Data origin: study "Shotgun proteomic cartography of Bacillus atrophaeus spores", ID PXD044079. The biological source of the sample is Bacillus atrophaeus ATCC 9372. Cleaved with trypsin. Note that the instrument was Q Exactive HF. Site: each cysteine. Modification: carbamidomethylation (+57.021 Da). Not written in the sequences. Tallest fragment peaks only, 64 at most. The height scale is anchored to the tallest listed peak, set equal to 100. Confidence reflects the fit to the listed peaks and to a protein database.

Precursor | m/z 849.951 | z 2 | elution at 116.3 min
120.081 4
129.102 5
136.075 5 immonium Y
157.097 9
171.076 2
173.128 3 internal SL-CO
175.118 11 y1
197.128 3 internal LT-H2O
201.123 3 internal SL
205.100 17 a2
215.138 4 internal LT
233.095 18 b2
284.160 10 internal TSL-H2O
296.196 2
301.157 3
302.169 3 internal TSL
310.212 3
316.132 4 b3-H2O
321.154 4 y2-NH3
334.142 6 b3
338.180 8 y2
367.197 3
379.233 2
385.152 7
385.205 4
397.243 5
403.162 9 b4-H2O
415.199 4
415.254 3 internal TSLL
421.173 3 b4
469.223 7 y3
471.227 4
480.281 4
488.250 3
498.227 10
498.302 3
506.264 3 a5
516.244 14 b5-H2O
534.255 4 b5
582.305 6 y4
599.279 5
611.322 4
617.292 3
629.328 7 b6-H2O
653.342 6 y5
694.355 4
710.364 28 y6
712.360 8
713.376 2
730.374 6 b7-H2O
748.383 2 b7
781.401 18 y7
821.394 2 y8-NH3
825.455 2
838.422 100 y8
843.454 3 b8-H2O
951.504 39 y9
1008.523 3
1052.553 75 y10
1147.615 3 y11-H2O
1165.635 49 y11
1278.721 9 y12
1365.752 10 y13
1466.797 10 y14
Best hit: TMTSLLTLGAGALMYR (very high)
PTMs: none | Molecular formula: C74H127N19O22S2 | Share of listed intensity explained: 83% | Bonds covered: 14 of 15 | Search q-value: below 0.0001 | Protein match: DUF3918 domain-containing protein (BATR1942_11450, A0ABN3ZAP9) | Residues: 4-19 | Taxon: Bacillus atrophaeus | Measured neutral mass: 1697.887 Da